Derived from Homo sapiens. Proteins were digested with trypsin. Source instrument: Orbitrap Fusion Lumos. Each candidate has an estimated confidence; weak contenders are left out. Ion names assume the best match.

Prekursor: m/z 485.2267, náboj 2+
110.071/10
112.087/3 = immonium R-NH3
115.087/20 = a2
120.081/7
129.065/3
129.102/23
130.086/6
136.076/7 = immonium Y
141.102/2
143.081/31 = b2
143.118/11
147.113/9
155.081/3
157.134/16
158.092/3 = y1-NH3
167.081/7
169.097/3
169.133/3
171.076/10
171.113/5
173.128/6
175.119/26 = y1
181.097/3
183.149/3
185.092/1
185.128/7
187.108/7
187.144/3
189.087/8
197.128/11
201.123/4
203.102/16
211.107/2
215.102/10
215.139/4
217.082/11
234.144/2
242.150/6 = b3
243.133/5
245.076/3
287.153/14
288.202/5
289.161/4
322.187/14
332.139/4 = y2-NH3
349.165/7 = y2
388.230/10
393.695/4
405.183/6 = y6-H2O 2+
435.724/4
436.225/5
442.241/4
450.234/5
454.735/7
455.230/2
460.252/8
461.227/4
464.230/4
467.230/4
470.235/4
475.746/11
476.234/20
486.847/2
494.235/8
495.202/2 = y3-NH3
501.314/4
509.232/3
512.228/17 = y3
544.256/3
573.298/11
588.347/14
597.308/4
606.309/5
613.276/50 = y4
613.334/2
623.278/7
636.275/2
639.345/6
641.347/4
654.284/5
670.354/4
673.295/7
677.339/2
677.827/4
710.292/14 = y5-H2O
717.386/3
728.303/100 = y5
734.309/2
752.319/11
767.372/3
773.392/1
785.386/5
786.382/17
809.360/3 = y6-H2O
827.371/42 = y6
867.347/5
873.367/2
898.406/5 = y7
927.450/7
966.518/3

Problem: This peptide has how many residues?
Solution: Residue count: 8.

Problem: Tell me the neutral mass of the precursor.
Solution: 968.439 Da, the result of (m/z minus 1.00728) times 2.

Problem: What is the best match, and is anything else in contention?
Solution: AAVDTYC[+71.0371]R [highly likely]

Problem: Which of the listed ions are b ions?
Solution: b2 and b3.

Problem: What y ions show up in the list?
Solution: y1, y2, y3, y4, y5, y6 and y7.

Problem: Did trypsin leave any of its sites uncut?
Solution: None were missed.